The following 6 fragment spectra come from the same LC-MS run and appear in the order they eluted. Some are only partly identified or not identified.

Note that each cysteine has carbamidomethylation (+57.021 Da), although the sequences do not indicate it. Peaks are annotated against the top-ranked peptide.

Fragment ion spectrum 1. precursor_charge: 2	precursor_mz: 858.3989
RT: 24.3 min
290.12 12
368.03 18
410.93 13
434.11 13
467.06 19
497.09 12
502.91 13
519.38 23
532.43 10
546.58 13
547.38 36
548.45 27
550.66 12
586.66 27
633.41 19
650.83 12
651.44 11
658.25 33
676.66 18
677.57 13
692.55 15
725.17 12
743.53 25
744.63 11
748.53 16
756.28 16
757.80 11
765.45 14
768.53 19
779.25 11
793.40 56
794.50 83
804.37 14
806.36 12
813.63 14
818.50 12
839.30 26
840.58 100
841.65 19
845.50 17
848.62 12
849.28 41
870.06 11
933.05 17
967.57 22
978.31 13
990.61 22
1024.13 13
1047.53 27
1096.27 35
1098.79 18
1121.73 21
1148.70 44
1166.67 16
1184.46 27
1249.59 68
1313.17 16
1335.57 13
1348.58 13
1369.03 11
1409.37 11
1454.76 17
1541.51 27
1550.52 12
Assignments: 290.12 = y2+, 532.43 = y4+, 818.50 = y7+, 1047.53 = y9+, 1148.70 = y10+, 1249.59 = y11+, 1348.58 = y12+, 748.53 = y13++, 368.03 = b3+, 1184.46 = b11+, 1541.51 = b14+, 651.44 = b6-H2O+, 467.06 = b4+ or y8++, 849.28 = precursor-H2O++
Likeliest peptide: GYFVTTDNSQAEIDR
Match confidence: 99%
PTMs: none; Bond coverage: 9 of 14; Protein's organism: Acetobacterium wieringae; Measured neutral mass: 1714.783 Da

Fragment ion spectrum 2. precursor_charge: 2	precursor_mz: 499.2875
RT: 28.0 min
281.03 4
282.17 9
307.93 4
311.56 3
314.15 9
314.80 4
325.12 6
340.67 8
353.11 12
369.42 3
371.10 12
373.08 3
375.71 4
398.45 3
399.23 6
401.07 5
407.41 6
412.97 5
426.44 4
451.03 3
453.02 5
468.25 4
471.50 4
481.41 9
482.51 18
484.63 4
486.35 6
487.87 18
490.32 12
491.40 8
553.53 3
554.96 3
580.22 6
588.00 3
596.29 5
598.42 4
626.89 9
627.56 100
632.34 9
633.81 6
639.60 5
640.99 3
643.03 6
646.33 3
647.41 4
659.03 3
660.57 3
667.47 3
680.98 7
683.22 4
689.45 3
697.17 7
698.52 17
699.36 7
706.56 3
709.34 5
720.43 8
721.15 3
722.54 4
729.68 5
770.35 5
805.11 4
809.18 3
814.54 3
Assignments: 627.56 = y5+, 314.15 = y5++, 698.52 = y6+, 371.10 = b4+, 468.25 = b5+, 340.67 = y6-H2O++, 282.17 = b3-H2O+, 353.11 = b4-H2O+, 490.32 = precursor-H2O++, 699.36 = y6+ 13C
Likeliest peptide: EGLAPELIR
Match confidence: 98%
PTMs: none; Bond coverage: 3 of 8; Protein's organism: Acetobacterium wieringae; Measured neutral mass: 996.560 Da

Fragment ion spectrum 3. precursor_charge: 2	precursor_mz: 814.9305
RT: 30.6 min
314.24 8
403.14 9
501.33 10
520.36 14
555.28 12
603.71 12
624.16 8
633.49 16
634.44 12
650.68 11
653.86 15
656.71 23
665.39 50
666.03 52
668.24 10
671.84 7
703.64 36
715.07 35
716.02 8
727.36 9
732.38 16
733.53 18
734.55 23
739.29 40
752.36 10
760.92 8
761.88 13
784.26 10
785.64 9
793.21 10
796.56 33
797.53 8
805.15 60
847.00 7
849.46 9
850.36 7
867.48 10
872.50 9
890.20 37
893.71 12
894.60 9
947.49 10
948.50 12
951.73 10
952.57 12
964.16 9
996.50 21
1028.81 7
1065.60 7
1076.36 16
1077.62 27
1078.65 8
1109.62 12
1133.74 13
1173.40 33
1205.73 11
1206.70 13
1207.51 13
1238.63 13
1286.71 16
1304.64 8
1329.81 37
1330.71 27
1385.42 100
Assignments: 739.29 = y7+, 867.48 = y8+, 996.50 = y9+, 1109.62 = y10+, 555.28 = y10++, 1238.63 = y11+, 520.36 = b5+, 633.49 = b6+, 890.20 = b8+, 1173.40 = b11+, 1286.71 = b12+, 1385.42 = b13+, 849.46 = y8-H2O+, 872.50 = b8-H2O+
Likeliest peptide: LGGYELEQPGEIVKP
Match confidence: 99%
PTMs: none; Bond coverage: 8 of 14; Measured neutral mass: 1627.846 Da

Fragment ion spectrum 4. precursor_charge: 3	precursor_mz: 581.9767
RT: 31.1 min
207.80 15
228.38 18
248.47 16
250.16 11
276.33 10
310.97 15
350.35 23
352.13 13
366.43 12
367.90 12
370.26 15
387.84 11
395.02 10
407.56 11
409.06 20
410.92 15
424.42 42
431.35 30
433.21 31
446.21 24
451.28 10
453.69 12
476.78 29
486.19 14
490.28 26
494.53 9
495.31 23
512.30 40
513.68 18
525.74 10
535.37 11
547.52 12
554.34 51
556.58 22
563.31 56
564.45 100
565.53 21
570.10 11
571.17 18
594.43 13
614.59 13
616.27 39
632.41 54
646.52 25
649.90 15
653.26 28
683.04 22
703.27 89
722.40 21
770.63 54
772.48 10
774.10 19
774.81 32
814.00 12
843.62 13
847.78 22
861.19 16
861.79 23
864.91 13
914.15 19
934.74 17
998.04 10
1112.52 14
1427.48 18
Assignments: 446.21 = y4+, 632.41 = y6+, 703.27 = y7+, 774.81 = y8+, 387.84 = y8++, 431.35 = y9++, 616.27 = y13++, 772.48 = y16++, 486.19 = b10++, 1112.52 = b12+, 614.59 = b13++, 649.90 = b14++, 495.31 = b5-H2O+, 594.43 = b6-H2O+, 433.21 = b9-H2O++, 512.30 = b11-H2O++, 770.63 = b8+ or b16++
Likeliest peptide: EAIAQVASISAADAEIGK
Match confidence: 99%
PTMs: none; Bond coverage: 8 of 17; Protein's organism: Acetobacterium wieringae; Measured neutral mass: 1742.908 Da

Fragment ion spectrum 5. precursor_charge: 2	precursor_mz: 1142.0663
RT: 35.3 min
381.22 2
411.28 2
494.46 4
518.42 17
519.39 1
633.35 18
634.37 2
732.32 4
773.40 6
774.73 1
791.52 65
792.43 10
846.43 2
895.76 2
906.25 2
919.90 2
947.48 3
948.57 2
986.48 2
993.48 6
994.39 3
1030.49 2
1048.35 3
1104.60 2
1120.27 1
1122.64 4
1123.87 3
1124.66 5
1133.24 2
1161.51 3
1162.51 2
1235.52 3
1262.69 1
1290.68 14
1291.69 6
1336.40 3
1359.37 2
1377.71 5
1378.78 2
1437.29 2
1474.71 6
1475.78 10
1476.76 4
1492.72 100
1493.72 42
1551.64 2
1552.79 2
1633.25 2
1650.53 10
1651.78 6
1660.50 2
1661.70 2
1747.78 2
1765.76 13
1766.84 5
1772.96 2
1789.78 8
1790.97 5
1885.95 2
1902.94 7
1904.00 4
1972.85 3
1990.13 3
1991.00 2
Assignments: 381.22 = y3+, 494.46 = y4+, 791.52 = y7+, 993.48 = y9+, 1122.64 = y10+, 1235.52 = y11+, 1765.76 = y16+, 518.42 = b4+, 633.35 = b5+, 732.32 = b6+, 846.43 = b7+, 947.48 = b8+, 1161.51 = b10+, 1290.68 = b11+, 1377.71 = b12+, 1492.72 = b13+, 1789.78 = b16+, 1902.94 = b17+, 1990.13 = b18+, 773.40 = y7-H2O+, 1104.60 = y10-H2O+, 1030.49 = b9-H2O+, 1474.71 = b13-H2O+, 1475.78 = b13-NH3+, 1885.95 = b17-NH3+, 1972.85 = b18-NH3+, 1133.24 = precursor-H2O++, 519.39 = b4+ 13C, 634.37 = b5+ 13C, 792.43 = y7+ 13C, 948.57 = b8+ 13C, 994.39 = y9+ 13C, 1162.51 = b10+ 13C, 1291.69 = b11+ 13C, 1378.78 = b12+ 13C, 1476.76 = b13-NH3+ 13C, 1493.72 = b13+ 13C, 1766.84 = y16+ 13C, 1790.97 = b16+ 13C, 1904.00 = b17+ 13C, 1991.00 = b18+ 13C
Likeliest peptide: RVFDDVNTTLESDPAELSFK
Match confidence: 99%
PTMs: none; Bond coverage: 13 of 19; Protein's organism: Anaerotignum neopropionicum; Measured neutral mass: 2282.118 Da

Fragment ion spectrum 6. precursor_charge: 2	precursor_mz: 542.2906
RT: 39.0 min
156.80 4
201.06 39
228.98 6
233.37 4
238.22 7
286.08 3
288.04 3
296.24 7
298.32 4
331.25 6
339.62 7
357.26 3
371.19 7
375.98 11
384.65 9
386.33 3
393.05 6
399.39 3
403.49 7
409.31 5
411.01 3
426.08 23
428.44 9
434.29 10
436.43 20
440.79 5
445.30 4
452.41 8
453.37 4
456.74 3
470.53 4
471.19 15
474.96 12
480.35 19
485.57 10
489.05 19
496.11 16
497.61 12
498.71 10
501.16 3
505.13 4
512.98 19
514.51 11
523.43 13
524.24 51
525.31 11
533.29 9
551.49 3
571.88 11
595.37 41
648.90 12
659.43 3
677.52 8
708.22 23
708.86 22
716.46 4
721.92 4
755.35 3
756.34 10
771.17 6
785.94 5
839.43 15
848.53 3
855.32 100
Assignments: 595.37 = y5+, 708.22 = y6+, 855.32 = y7+, 428.44 = y7++, 228.98 = b2+, 375.98 = b3+, 489.05 = b4+, 471.19 = b4-H2O+, 201.06 = a2+, 533.29 = precursor-H2O++
Likeliest peptide: DLFLYDVAK
Match confidence: 75%
Measured neutral mass: 1082.567 Da

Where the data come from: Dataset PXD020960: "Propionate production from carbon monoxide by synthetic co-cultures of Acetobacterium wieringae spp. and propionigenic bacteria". The study covers Acetobacterium wieringae and Anaerotignum neopropionicum DSM 3847. The study asks how a synthetic co-culture of the carboxydotrophic acetogen Acetobacterium wieringae strain JM and the propionigenic Anaerotignum neopropionicum converts carbon monoxide into propionate. Co-cultures grown on CO with acetate were sampled for proteomics at the acetogenic phase (day 4) and at later propionigenic phases (days 11 and 15); gel lanes were cut into slices and measured separately. Conditions of this sample: strain: Acetobacterium wieringae strain JM + Anaerotignum neopropionicum DSM 3847; material: cell pellet; treatment: carbon monoxide with 20 mM acetate; medium: basal medium with 1 mM formate, 0.1 g/L yeast extract, 20 mM acetate, CO/N2/CO2 (50:30:20) headspace; time: day 4; extract: SDS lysate, in-gel trypsin digest; fraction: gel slice 1. The digestion used trypsin. MS instrument: LTQ Orbitrap | fragmentation: CID. MS2 resolution: low (0.5 m/z tolerance).